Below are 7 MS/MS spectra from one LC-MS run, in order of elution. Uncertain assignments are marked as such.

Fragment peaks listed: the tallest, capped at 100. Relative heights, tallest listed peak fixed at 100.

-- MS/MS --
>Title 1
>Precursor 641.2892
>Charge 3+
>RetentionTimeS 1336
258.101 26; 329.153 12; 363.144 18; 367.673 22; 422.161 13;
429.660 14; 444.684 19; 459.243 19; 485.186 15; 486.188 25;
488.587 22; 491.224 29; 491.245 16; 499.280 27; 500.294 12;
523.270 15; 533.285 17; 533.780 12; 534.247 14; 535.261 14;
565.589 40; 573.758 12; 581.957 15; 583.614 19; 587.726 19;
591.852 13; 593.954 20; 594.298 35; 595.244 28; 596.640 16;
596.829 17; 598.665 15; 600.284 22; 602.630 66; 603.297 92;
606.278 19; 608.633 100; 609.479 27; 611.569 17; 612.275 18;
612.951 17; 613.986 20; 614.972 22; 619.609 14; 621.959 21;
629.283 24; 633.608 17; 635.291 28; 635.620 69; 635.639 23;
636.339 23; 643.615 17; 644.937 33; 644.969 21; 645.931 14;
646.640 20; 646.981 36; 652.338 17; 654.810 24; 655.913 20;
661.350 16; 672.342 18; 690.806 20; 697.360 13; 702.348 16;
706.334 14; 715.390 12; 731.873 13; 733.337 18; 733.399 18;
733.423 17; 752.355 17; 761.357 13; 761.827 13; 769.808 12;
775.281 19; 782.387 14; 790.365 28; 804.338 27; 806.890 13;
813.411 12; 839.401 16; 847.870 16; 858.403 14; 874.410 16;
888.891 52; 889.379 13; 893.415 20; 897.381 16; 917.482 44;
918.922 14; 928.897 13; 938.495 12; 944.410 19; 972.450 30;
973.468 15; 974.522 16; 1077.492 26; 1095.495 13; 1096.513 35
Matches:
* SSSTS[Phospho]AEKFPSPHPSPAK | 0.30
* SSS[Phospho]TSAEKFPSPHPSPAK | 0.25
* SSST[Phospho]SAEKFPSPHPSPAK | 0.20
* SS[Phospho]STSAEKFPSPHPSPAK | 0.10
Positional isomers that this scan does not fully resolve.
Protein match: Etoposide-induced protein 2.4 homolog (EI24, O14681)
Residues: 316-333
Assignments (top candidate):
* 429.660 = b8(2+)
* 459.243 = y9(2+)
* 499.280 = y5
* 595.244 = b11(2+)
* 596.829 = y11(2+)
* 608.633 = parent-H3PO4(3+)
* 635.291 = parent-H2O(3+)
* 635.620 = parent-NH3(3+)
* 636.339 = y6
* 652.338 = y12-H2O(2+)
* 661.350 = y12(2+)
* 715.390 = y7-H2O
* 733.399 = y7
* 804.338 = b15(2+)
* 839.401 = b17-H3PO4(2+)
* 874.410 = y16(2+)
* 917.482 = y9

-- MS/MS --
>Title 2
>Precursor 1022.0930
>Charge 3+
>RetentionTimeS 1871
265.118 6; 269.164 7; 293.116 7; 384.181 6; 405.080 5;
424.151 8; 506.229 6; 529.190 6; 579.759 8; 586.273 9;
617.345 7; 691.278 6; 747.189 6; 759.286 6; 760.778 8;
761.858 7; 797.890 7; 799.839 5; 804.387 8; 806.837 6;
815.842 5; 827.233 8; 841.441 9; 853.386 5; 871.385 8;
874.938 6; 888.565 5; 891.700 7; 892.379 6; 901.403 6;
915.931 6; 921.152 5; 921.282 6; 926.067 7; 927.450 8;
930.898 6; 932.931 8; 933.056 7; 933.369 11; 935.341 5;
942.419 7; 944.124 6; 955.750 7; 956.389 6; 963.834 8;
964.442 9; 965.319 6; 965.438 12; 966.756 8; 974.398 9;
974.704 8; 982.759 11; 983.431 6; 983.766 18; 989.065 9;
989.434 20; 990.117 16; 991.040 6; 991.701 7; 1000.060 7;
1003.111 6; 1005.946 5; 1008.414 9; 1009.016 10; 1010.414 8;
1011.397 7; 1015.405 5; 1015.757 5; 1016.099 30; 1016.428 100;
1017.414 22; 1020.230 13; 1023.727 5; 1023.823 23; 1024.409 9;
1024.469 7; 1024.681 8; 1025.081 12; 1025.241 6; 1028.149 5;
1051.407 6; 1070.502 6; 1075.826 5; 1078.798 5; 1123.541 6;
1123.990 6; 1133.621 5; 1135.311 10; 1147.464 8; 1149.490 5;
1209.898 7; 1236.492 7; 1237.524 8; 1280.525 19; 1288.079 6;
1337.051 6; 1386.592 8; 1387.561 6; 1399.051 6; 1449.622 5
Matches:
* EYVNSTSEES[Phospho]HDEDEIRPVQQQDLH | 0.30
* EYVNS[Phospho]TSEESHDEDEIRPVQQQDLH | 0.15
* EYVNSTS[Phospho]EESHDEDEIRPVQQQDLH | 0.10
* EYVNST[Phospho]SEESHDEDEIRPVQQQDLH | 0.05
Positional isomers that this scan does not fully resolve.
Assignments (top candidate):
* 265.118 = a2
* 269.164 = y2
* 293.116 = b2
* 506.229 = b4
* 617.345 = y10(2+)
* 892.379 = b8-H2O
* 964.442 = y16-H3PO4(2+)
* 989.434 = parent-H3PO4(3+)
* 1016.099 = parent-H2O(3+)
* 1016.428 = parent-NH3(3+)
* 1288.079 = y22-H3PO4(2+)
* 1337.051 = y22(2+)
* 1386.592 = y23(2+)

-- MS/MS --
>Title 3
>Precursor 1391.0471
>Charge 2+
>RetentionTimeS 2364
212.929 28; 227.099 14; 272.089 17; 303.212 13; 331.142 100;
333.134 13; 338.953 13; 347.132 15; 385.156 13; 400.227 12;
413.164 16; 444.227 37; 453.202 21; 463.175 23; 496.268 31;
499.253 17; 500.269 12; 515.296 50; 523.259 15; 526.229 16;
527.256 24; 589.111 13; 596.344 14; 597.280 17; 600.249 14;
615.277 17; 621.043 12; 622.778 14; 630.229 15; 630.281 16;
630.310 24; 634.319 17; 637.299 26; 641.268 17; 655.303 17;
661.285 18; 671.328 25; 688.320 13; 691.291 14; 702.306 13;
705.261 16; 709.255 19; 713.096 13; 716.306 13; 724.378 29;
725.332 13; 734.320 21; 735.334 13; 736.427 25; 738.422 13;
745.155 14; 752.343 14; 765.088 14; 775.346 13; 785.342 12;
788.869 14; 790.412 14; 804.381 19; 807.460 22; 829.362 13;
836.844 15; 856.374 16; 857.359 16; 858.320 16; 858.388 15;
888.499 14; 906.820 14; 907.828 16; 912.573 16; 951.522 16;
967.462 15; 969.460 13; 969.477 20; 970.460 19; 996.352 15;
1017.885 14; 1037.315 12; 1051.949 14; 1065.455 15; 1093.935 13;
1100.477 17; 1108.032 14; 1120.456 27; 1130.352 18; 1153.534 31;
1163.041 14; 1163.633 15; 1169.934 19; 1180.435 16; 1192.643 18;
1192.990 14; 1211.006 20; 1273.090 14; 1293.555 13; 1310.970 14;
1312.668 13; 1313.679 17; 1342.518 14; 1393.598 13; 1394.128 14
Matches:
* MQAIPEDAIPEES[Phospho]GDEDEDDPDKR | 0.80
Assignments:
* 303.212 = y2
* 331.142 = b3
* 400.227 = y3-H2O
* 444.227 = b4
* 515.296 = y4
* 523.259 = b5-H2O
* 630.310 = y5
* 785.342 = b7
* 856.374 = b8
* 857.359 = y7-NH3
* 906.820 = y15(2+)
* 969.477 = b9
* 1120.456 = y20-H3PO4(2+)
* 1393.598 = b13-H3PO4

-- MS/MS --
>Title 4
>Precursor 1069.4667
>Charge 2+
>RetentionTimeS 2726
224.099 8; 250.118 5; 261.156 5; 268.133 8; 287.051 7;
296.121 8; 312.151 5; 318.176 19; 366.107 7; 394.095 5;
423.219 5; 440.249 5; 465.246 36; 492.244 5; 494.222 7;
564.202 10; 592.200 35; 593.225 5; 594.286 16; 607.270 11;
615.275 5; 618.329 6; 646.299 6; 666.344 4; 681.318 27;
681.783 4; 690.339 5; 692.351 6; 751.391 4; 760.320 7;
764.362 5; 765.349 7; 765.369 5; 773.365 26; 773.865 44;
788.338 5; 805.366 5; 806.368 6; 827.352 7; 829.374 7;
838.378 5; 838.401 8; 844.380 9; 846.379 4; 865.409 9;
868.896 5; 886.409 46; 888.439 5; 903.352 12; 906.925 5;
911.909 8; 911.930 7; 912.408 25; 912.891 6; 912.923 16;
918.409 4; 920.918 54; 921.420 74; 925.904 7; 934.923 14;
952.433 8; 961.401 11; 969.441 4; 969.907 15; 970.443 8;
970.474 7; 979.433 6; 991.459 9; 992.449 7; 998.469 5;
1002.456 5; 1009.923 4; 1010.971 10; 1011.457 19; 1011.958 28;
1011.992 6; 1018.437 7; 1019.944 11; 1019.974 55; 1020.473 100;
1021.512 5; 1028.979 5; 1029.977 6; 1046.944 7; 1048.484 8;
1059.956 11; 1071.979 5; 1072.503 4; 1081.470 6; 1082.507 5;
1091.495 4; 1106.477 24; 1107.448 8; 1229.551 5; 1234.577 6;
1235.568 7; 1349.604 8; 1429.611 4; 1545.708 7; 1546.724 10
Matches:
* TPS[Phospho]PEPVDKDFYSEFGNK as its M+1 isotope | 0.99
Formula: C93H134N21O35P
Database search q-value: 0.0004
Protein match: Nischarin (NISCH, Q9Y2I1)
Residues: 1282-1299
Assignments:
* 261.156 = y2
* 268.133 = b3-H3PO4
* 318.176 = y3
* 366.107 = b3
* 440.249 = internal PVDK
* 465.246 = y4
* 494.222 = b5-H3PO4
* 592.200 = b5
* 594.286 = y5
* 666.344 = internal PEPVDK
* 681.318 = y6
* 690.339 = b7-H3PO4
* 764.362 = y13-H2O(2+)
* 773.365 = y13(2+)
* 773.865 = y13(2+) isotope
* 788.338 = b7
* 805.366 = b8-H3PO4
* 806.368 = b8-H3PO4 isotope
* 827.352 = y7-NH3
* 829.374 = y14-NH3(2+)
* 844.380 = y7
* 886.409 = y15(2+)
* 903.352 = b8
* 920.918 = y16-H3PO4(2+)
* 921.420 = y16-H3PO4(2+) isotope
* 961.401 = y16-NH3(2+)
* 969.441 = y17-H3PO4(2+)
* 969.907 = y16(2+)
* 991.459 = y8
* 1009.923 = y17-NH3(2+)
* 1018.437 = y17(2+)
* 1019.974 = parent-H3PO4(2+)
* 1020.473 = parent-H3PO4(2+) isotope
* 1048.484 = b10-H3PO4
* 1059.956 = parent-H2O(2+)
* 1106.477 = y9
* 1234.577 = y10
* 1349.604 = y11
* 1545.708 = y13
* 1546.724 = y13 isotope

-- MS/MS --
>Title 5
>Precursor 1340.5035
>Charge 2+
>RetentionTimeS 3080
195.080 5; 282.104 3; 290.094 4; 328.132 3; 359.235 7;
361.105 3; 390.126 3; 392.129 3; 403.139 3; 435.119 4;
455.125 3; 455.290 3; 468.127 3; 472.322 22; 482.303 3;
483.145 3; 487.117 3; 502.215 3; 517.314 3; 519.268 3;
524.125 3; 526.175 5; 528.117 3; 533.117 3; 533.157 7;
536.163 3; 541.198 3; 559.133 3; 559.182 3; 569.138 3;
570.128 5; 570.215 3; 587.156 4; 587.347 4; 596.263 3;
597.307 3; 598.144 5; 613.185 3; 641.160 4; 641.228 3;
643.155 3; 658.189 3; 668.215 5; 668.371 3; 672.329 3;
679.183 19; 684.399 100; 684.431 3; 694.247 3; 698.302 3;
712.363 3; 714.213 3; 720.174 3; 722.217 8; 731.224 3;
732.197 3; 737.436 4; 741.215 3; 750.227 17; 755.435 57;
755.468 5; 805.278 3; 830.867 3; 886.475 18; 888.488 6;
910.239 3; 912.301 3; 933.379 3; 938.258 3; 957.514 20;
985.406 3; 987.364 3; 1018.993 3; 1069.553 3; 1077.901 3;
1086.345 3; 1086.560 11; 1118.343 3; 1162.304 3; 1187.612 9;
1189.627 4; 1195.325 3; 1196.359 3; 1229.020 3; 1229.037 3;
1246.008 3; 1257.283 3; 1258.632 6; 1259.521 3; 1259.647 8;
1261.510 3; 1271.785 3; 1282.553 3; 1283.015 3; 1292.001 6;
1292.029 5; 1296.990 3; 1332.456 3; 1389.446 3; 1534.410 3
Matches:
* M[Oxidation]GDDEDAC[Carbamidomethyl]S[Phospho]DTEATEAMAPDILAR | 0.60
* M[Oxidation]GDDEDAC[Carbamidomethyl]SDT[Phospho]EATEAMAPDILAR | 0.40
Positional isomers that this scan does not fully resolve.
Protein match: Protein phosphatase inhibitor 2 (PPP1R2, P41236)
Residues: 79-102
Assignments (top candidate):
* 359.235 = y3
* 435.119 = b4
* 455.290 = y4-NH3
* 472.322 = y4
* 587.347 = y5
* 679.183 = b6
* 684.399 = y6
* 732.197 = b7-H2O
* 737.436 = y7-H2O
* 750.227 = b7
* 755.435 = y7
* 886.475 = y8
* 910.239 = b8
* 957.514 = y9
* 1086.560 = y10
* 1187.612 = y11
* 1195.325 = b11-H3PO4
* 1258.632 = y12

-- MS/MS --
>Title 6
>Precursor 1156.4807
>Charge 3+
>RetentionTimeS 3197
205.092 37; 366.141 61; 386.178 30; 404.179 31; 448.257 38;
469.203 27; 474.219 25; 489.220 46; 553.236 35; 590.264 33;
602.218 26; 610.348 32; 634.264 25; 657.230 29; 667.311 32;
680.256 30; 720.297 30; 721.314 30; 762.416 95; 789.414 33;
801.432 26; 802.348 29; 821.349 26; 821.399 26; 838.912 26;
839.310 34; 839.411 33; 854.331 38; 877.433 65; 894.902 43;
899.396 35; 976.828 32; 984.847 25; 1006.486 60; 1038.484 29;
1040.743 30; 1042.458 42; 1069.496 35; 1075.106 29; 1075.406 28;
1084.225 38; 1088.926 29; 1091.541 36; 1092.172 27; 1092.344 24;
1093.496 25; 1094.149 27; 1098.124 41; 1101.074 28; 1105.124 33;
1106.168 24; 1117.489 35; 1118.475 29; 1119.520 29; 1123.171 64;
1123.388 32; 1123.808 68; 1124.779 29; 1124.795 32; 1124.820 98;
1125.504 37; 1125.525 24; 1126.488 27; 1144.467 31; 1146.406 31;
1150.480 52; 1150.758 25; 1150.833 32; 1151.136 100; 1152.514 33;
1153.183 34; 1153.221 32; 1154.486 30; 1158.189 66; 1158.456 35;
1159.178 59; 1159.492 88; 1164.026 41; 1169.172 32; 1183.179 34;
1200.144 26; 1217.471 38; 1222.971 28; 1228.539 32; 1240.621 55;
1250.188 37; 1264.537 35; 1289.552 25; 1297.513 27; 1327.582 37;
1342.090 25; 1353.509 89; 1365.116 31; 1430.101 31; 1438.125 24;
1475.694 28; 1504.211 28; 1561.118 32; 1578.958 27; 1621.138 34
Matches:
* ASSTGTESS[Phospho]DDFEERDPDLGDGLEN[Deamidated]GLGSPFGK | 0.55
Assignments:
* 404.179 = b5
* 448.257 = y4
* 634.264 = b7
* 721.314 = b8
* 762.416 = y8
* 877.433 = y9
* 894.902 = y18(2+)
* 1006.486 = y10
* 1088.926 = b20(2+)
* 1093.496 = y21-NH3(2+)
* 1123.808 = parent-H3PO4(3+)
* 1146.406 = b21(2+)
* 1150.480 = parent-H2O(3+)
* 1222.971 = b23-NH3(2+)
* 1353.509 = b25(2+)
* 1561.118 = y29(2+)

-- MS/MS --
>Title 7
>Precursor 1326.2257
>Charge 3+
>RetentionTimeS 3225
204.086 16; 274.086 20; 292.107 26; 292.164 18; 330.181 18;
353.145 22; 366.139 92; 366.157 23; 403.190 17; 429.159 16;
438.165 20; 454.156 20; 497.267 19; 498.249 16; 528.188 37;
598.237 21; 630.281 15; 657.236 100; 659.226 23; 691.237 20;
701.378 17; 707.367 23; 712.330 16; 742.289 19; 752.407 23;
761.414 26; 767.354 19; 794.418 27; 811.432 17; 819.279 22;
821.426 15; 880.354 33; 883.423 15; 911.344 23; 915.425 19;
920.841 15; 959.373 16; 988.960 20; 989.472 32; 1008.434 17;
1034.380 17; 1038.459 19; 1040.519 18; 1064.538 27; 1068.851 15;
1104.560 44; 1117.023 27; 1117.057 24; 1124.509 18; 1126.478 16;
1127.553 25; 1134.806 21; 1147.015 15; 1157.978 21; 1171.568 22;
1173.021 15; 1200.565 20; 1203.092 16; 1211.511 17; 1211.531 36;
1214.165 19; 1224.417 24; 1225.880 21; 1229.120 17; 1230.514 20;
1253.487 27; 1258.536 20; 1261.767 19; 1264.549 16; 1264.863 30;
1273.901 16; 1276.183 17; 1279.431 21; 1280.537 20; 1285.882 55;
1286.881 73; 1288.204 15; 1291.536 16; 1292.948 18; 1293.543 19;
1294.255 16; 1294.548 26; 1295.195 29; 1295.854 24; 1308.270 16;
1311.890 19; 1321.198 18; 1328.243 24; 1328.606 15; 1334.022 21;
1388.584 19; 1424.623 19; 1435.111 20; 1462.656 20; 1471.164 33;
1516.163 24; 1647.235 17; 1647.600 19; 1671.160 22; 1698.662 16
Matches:
* ADC[Carbamidomethyl]PPGNPAPTS[Phospho]NHGPDATEAEEDFVDPWTVQTSSAK as its M+1 isotope | 0.25
* ADC[Carbamidomethyl]PPGNPAPTSNHGPDAT[Phospho]EAEEDFVDPWTVQTSSAK as its M+1 isotope | 0.15
* ADC[Carbamidomethyl]PPGNPAPT[Phospho]SNHGPDATEAEEDFVDPWTVQTSSAK as its M+1 isotope | 0.10
* ADC[Carbamidomethyl]PPGNPAPTSN[Deamidated]HGPDAT[Phospho]EAEEDFVDPWTVQTSSAK | 0.05
Assignments (top candidate):
* 598.237 = b6
* 821.426 = y8
* 880.354 = b9
* 1104.560 = y10
* 1280.537 = b25-H3PO4(2+)

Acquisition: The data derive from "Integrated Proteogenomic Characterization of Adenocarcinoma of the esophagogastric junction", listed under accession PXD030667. The sample originates from Homo sapiens. The protein sample was treated with trypsin for digestion. Acquired on autoflex.